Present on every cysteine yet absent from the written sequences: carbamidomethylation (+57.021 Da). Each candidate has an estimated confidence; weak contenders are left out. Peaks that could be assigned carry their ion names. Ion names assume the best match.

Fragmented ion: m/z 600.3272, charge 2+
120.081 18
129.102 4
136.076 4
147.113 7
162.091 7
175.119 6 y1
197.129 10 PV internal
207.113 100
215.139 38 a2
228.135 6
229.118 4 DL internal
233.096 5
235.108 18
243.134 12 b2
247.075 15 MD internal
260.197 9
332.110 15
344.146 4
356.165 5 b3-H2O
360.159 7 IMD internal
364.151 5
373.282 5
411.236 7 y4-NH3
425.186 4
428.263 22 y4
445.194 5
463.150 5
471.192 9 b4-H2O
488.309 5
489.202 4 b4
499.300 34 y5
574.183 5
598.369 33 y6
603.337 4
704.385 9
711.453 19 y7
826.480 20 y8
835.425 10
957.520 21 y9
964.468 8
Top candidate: EIMDLVAPVGR
ID confidence: very strong
Modified residues: none; Mass error: +1.5 ppm; Cleavages seen: 7 of 10; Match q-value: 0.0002; Species: Fusobacterium nucleatum; Neutral mass: 1198.640 Da; Residues whose order the peaks leave open: E1-I2, P8-G10
Probable second peptide in the scan: SFEMTDDLLK, 2+, precursor 599.79. Ions: y1 147.11, b2 235.11, y2 260.20, b3 364.15, y3 373.28, y4 488.31, y5 603.34, y6 704.39, y7 835.43, y8 964.47

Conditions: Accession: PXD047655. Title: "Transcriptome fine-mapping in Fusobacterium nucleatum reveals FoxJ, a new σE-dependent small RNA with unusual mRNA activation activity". Sampled organism(s): Fusobacterium nucleatum subsp. nucleatum ATCC 23726. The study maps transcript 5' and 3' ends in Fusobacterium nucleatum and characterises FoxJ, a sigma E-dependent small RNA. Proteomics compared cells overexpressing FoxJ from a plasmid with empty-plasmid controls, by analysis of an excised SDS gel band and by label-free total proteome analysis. The sample: strain: ATCC 23726; material: cells; genome: NZ_CP028109.1. The proteins were cleaved with trypsin. The instrument was Orbitrap Fusion, and the fragmentation method was HCD.